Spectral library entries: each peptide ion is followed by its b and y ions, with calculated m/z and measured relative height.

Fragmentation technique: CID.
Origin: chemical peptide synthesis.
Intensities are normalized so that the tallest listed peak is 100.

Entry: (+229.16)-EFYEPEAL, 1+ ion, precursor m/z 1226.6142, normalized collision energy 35
359.213	4 <b1>;
429.234	1 <y4>;
506.281	13 <b2>;
669.345	23 <b3>;
798.387	100 <b4>;
895.440	4 <b5>;
1024.483	24 <b6>;
1095.520	31 <b7>

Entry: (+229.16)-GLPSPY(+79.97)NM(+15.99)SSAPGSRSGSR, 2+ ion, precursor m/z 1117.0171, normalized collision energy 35
319.172	7 <y3>;
400.276	52 <b2>;
406.204	9 <y4>;
437.728	4 <y9²⁺>;
481.244	1 <y10²⁺>;
562.306	8 <y5>;
584.361	49 <b4>;
649.338	4 <y6>;
655.299	2 <y13²⁺>;
681.413	5 <b5>;
706.359	2 <y7>;
803.412	100 <y8>;
825.341	2 <y15²⁺>;
868.857	36 <y16²⁺>;
874.449	33 <y9>;
914.419	4 <b15²⁺>;
917.383	78 <y17²⁺>;
924.443	19 <b6>;
961.481	22 <y10>;
973.925	10 <y18²⁺>;
986.445	14 <b17²⁺>;
1029.961	30 <b18²⁺>;
1038.486	97 <b7>;
1048.513	18 <y11>;
1185.521	9 <b8>;
1195.548	7 <y12>;
1272.553	2 <b9>;
1309.591	8 <y13>;
1430.622	18 <b11>;
1527.675	3 <b12>;
1552.621	8 <y14>;
1584.697	9 <b13>;
1649.674	28 <y15>;
1671.729	3 <b14>;
1736.706	8 <y16>;
1827.830	8 <b15>;
1833.759	38 <y17>;
1914.862	1 <b16>;
1946.843	2 <y18>;
1971.883	3 <b17>

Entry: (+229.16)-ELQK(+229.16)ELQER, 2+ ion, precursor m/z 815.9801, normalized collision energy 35
304.162	4 <y2>;
359.213	23 <b1>;
432.220	5 <y3>;
472.297	14 <b2>;
479.310	5 <b4²⁺>;
516.306	5 <y6²⁺>;
543.832	17 <b5²⁺>;
545.304	62 <y4>;
580.335	5 <y7²⁺>;
600.355	32 <b3>;
636.877	100 <y8²⁺>;
664.403	44 <b7²⁺>;
674.347	14 <y5>;
728.924	56 <b8²⁺>;
957.613	14 <b4>;
1031.605	15 <y6>;
1086.656	53 <b5>;
1159.663	11 <y7>;
1199.740	10 <b6>;
1272.747	20 <y8>;
1327.799	12 <b7>;
1456.841	50 <b8>

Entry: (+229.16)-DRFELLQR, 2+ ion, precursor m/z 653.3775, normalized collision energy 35
303.178	3 <y2>;
329.698	3 <y5²⁺>;
345.197	18 <b1>;
389.208	3 <b4²⁺>;
416.262	3 <y3>;
445.750	1 <b5²⁺>;
481.283	100 <y7²⁺>;
501.298	9 <b2>;
502.292	8 <b6²⁺>;
529.346	48 <y4>;
566.322	23 <b7²⁺>;
658.388	1 <y5>;
777.409	29 <b4>;
805.457	18 <y6>;
890.493	4 <b5>;
961.558	11 <y7>;
1003.577	6 <b6>;
1131.636	32 <b7>

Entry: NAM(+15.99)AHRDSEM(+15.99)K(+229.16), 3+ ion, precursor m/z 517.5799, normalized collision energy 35
186.087	4 <b2>;
333.123	8 <b3>;
376.276	8 <y1>;
404.160	4 <b4>;
406.677	16 <b7²⁺>;
450.193	12 <b8²⁺>;
505.761	100 <y6²⁺>;
523.311	4 <y2>;
541.219	4 <b5>;
574.290	52 <y7²⁺>;
588.232	4 <b10²⁺>;
609.809	72 <y8²⁺>;
652.354	8 <y3>;
683.326	56 <y9²⁺>;
739.386	4 <y4>

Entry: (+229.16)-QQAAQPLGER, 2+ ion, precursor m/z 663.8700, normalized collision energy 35
304.162	2 <y2>;
358.229	25 <b1>;
361.183	4 <y3>;
474.267	3 <y4>;
485.259	1 <y9²⁺>;
486.287	23 <b2>;
557.324	27 <b3>;
571.320	48 <y5>;
628.362	31 <b4>;
699.378	8 <y6>;
756.420	100 <b5>;
770.416	23 <y7>;
841.453	29 <y8>;
853.473	2 <b6>;
966.557	23 <b7>;
969.511	41 <y9>;
1023.578	6 <b8>;
1152.621	40 <b9>

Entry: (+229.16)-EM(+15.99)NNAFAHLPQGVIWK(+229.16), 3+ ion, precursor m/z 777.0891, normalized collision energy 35
376.276	8 <y1>;
528.824	13 <y7²⁺>;
562.355	20 <y2>;
585.366	9 <y8²⁺>;
637.313	54 <b9²⁺>;
653.895	4 <y9²⁺>;
675.439	18 <y3>;
689.414	1 <y10²⁺>;
734.334	1 <b4>;
749.869	11 <b11²⁺>;
805.371	4 <b5>;
827.914	14 <b13²⁺>;
831.529	10 <y5>;
884.456	14 <b14²⁺>;
952.440	5 <b6>;
959.588	5 <y6>;
977.496	4 <b15²⁺>;
1023.477	25 <b7>;
1056.640	100 <y7>;
1160.536	5 <b8>;
1169.724	5 <y8>;
1273.620	11 <b9>

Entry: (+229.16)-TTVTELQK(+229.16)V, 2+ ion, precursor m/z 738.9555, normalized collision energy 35
331.218	11 <b1>;
358.747	1 <y4²⁺>;
432.266	14 <b2>;
473.792	4 <y6²⁺>;
475.344	19 <y2>;
531.334	22 <b3>;
573.850	1 <y8²⁺>;
603.403	14 <y3>;
632.382	10 <b4>;
680.416	100 <b8²⁺>;
716.487	84 <y4>;
761.424	29 <b5>;
845.529	11 <y5>;
874.508	16 <b6>;
946.577	37 <y6>;
1002.567	16 <b7>;
1045.646	13 <y7>;
1146.693	22 <y8>

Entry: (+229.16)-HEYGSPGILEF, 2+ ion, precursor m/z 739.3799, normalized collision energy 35
295.129	1 <y2>;
367.229	1 <b1>;
408.213	5 <y3>;
479.235	15 <b7²⁺>;
496.272	3 <b2>;
535.777	37 <b8²⁺>;
578.318	3 <y5>;
592.319	58 <b9²⁺>;
656.840	100 <b10²⁺>;
659.335	5 <b3>;
675.371	48 <y6>;
716.357	12 <b4>;
762.403	2 <y7>;
803.389	40 <b5>;
819.425	1 <y8>;
900.441	1 <b6>;
957.463	4 <b7>;
982.488	1 <y9>;
1070.547	31 <b8>;
1183.631	12 <b9>